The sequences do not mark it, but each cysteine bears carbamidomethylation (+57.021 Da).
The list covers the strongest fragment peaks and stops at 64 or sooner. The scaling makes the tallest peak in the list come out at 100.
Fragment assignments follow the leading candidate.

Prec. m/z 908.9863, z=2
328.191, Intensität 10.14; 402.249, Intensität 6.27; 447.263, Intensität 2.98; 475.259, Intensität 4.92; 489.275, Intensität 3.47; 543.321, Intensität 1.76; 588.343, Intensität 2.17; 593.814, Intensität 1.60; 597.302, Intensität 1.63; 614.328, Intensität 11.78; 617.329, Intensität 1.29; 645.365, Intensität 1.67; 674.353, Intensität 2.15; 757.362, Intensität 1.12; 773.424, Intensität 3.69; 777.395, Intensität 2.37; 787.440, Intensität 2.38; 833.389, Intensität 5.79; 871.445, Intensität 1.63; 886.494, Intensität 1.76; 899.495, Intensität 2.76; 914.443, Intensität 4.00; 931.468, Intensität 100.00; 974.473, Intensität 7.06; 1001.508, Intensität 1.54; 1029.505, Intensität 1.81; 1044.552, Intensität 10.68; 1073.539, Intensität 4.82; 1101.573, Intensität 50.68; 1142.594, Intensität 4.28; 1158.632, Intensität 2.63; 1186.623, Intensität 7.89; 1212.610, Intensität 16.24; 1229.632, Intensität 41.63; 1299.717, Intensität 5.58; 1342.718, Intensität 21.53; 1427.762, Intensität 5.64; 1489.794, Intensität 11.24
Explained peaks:
| m/z | ion |
|---|---|
| 931.468 | y8 |
| 1101.573 | y10 |
| 1229.632 | y11 |
| 1342.718 | y12 |
| 1212.610 | y11-NH3 |
| 614.328 | y5 |
| 1489.794 | y13 |
| 1044.552 | y9 |
| 328.191 | b3 |
| 1186.623 | b11-NH3 |
| 402.249 | y3 |
| 475.259 | b4 |
| 914.443 | y8-NH3 |
| 773.424 | b7 |
| 489.275 | int(EVFI) |
| 447.263 | a4 |
| 777.395 | y6 |
| 588.343 | b5 |
| 597.302 | y5-NH3 |
Best hit: VEVFIQGLPGYPDNIR
Est. probability: 99%
Alternative assignments: nothing close
Modified residues: none | Chemical formula: C84H129N21O24 | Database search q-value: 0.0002 | Observed mass: 1815.958 Da
Probably co-isolated: RAEGGFLGADVILQQLK/2 at m/z 908.01, with b10 974.473, b11 1073.539, b13 1299.717, b14 1427.762

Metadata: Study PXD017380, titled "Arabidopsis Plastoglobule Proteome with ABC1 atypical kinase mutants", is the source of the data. Species: Arabidopsis thaliana. The sample: strain: Col-0; time: 2.5 weeks growth; medium: soil, 16 hour photoperiod. Digestion of the proteins employed trypsin. Source instrument: Q Exactive.